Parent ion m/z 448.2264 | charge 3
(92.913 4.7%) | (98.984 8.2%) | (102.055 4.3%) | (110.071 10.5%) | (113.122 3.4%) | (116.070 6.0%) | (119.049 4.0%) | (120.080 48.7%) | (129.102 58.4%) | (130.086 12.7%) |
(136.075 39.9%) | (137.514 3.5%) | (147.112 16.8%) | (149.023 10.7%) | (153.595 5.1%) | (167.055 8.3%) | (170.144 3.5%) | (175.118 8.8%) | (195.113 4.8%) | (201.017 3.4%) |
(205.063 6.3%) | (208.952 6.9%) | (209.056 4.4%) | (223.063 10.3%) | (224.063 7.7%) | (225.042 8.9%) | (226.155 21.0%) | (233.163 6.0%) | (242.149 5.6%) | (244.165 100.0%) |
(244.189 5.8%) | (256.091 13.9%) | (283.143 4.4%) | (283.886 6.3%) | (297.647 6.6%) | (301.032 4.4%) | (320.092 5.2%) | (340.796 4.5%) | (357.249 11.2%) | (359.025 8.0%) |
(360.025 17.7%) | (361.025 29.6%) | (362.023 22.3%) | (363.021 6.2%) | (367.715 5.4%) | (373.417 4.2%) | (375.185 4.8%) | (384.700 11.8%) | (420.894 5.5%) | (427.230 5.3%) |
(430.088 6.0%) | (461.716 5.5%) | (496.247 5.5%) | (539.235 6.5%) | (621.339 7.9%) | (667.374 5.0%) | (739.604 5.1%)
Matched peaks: 147.11 -> y1; 244.17 -> y2; 357.25 -> y3; 667.37 -> y5; 205.06 -> b2; 320.09 -> b3; 129.10 -> y1-H2O; 130.09 -> y1-NH3; 226.16 -> y2-H2O; 256.09 -> b3-CH4SO; 102.06 -> imm(E); 120.08 -> imm(F); 136.08 -> imm(Y)
Sequence: M(+15.99)GDVKEYFIPK
P(correct): 99%
Mods: oxidation on M1
Elemental formula: C62H95N13O18S
Precursor mass error: -4.8 ppm
Bond coverage: 6 of 10
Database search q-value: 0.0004
Protein: DNA-directed RNA polymerase subunit beta' (rpoC, A0A0K2G9J9)
Location: 1171-1181
Stretches of unproven order: M1-G2, V4-E6, Y7-F8

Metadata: The sample analysed here came from Nitrospira moscoviensis. The sample: run type: fraction series; strain: M-1; genome: NZ_CP011801.1; material: cells; medium: NOB mineral salts medium with nitrite; setting: membrane bioreactor, steady state; extract: soluble protein fraction, high pH reversed-phase fractionated; fraction: high pH fraction 5. Proteins were digested with trypsin. The experiment used Q Exactive as its mass spectrometer.